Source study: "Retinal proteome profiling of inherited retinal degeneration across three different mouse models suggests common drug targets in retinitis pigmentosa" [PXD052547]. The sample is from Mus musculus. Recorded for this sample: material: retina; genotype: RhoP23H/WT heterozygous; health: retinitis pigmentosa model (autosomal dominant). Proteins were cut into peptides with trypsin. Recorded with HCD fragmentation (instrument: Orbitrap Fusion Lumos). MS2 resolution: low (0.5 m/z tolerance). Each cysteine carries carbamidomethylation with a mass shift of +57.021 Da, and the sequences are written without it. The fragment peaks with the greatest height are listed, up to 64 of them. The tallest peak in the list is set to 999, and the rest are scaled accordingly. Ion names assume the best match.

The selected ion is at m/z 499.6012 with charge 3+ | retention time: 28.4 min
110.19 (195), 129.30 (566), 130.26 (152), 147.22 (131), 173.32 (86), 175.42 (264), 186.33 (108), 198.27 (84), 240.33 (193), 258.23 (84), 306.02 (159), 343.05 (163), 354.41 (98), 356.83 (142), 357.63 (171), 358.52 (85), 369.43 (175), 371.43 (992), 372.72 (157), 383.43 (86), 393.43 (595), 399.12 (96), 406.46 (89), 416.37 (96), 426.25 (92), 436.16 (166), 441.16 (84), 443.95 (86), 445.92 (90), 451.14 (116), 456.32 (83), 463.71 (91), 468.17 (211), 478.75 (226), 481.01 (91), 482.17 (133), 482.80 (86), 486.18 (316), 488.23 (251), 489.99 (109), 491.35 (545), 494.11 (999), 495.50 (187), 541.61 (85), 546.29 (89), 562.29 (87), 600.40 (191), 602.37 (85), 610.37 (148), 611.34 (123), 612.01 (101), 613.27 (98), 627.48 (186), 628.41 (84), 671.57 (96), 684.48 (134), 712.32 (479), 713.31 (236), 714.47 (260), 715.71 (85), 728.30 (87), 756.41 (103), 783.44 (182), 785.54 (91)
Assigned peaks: 371.43 y3 +PVR; 627.48 y5 +QK; 714.47 y6 +S; 785.54 y7 +A; 393.43 y7++; 486.18 b4; 712.32 b6 +PE; 356.83 b6++; 783.44 b7 +A; 628.41 y5 isotope; 713.31 b6 isotope
Match: AEREPEASQKPVR, probability 0.99
Formula: C62H105N21O22 | Backbone bonds with an ion: 5 of 12 | Organism: Mus musculus | Observed mass: 1495.782 Da | Residues the ladder does not order: A1-E4, P5-E6, Q9-K10, P11-R13